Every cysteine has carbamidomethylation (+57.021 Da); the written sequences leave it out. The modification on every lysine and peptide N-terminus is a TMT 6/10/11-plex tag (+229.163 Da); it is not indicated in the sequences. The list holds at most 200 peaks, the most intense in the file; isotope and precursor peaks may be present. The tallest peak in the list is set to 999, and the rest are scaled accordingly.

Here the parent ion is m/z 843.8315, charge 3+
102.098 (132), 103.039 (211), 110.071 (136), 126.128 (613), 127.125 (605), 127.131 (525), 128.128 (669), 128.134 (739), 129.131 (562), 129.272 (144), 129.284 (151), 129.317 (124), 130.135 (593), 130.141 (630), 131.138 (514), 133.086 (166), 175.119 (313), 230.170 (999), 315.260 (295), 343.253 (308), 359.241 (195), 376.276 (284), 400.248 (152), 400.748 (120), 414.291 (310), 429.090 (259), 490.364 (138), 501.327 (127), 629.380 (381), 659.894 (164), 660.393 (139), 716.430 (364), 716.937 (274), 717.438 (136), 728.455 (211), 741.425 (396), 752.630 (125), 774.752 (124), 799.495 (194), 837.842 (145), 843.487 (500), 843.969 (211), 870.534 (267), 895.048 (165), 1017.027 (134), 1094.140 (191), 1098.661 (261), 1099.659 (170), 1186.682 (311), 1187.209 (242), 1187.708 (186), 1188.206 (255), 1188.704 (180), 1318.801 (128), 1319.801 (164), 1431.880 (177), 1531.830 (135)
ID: IASQVAALDLGYKPGVEAIR (confidence 0.99)
Calculated monoisotopic mass: 2528.4732 Da | Precursor error: -0.2 ppm | Bonds covered: 12 of 19 | Protein match: NADH-ubiquinone oxidoreductase 75 kDa subunit, mitochondrial (Ndufs1, Q66HF1) | Neutral mass: 2528.473 Da
Peak assignments: 126.128 [reporter ion], 127.125 [reporter ion], 127.131 [reporter ion], 128.128 [reporter ion], 128.134 [reporter ion], 129.131 [reporter ion], 130.135 [reporter ion], 130.141 [reporter ion], 131.138 [reporter ion], 175.119 [y1], 230.170 [cleaved tag], 315.260 [a1], 343.253 [b1], 359.241 [y3], 414.291 [b2], 501.327 [b3], 629.380 [b4], 659.894 [y10 2+], 660.393 [y10 2+ M+1], 716.430 [y11 2+], 716.937 [y11 2+ M+1], 717.438 [y11 2+ M+2], 728.455 [b5], 741.425 [y7], 799.495 [b6], 837.842 [precursor-H2O 3+], 870.534 [b7], 895.048 [b13 2+], 1094.140 [y19 2+], 1098.661 [b9], 1099.659 [b9 M+1], 1318.801 [y10], 1319.801 [y10 M+1], 1431.880 [y11]

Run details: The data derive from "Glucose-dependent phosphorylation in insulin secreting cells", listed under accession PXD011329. Species of origin: Rattus norvegicus. Protease for the digest: trypsin. Spectrometer: LTQ Orbitrap Elite.